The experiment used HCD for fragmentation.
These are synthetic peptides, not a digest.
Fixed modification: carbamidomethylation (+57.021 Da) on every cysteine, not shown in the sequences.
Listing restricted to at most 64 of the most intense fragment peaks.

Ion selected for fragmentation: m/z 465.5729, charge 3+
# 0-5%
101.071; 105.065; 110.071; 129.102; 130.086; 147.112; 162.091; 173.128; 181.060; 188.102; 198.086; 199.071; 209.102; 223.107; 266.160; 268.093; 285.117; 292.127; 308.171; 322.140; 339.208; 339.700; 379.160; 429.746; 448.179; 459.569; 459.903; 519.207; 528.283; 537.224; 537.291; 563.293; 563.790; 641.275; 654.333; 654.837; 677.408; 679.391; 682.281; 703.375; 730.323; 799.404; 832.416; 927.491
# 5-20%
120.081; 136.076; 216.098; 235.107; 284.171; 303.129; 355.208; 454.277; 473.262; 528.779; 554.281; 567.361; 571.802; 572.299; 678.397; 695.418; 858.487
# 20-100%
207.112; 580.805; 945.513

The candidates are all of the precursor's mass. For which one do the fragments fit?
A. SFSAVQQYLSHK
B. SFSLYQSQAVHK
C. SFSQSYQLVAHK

C (SFSQSYQLVAHK). b and y ions matched to peaks: 7 for A, 8 for B and 16 for C.

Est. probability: 0.99
Peak assignments:
101.071 → imm. Q
110.071 → imm. H
120.081 → imm. F
129.102 → y1-H2O
130.086 → y1-NH3
136.076 → imm. Y
147.112 → y1
188.102 → int. SQ-CO
198.086 → int. SQ-H2O
207.112 → a2
209.102 → int. AH
216.098 → int. SQ
235.107 → b2
266.160 → y2-H2O
284.171 → y2
285.117 → int. SQS-H2O
292.127 → int. YQ
303.129 → int. SQS
308.171 → int. VAH
322.140 → b3
339.700 → y6-NH3²⁺
355.208 → y3
379.160 → int. QSY
429.746 → y7²⁺
454.277 → y4
459.569 → prec-H2O³⁺
459.903 → prec-NH3³⁺
473.262 → y8²⁺
528.283 → y9-H2O²⁺
528.779 → y9-NH3²⁺
537.224 → b5
537.291 → y9²⁺
567.361 → y5
571.802 → y10-H2O²⁺
572.299 → y10-NH3²⁺
580.805 → y10²⁺
654.333 → y11²⁺
654.837 → y11²⁺ M+1
678.397 → y6-NH3
682.281 → b6-H2O
695.418 → y6
858.487 → y7
945.513 → y8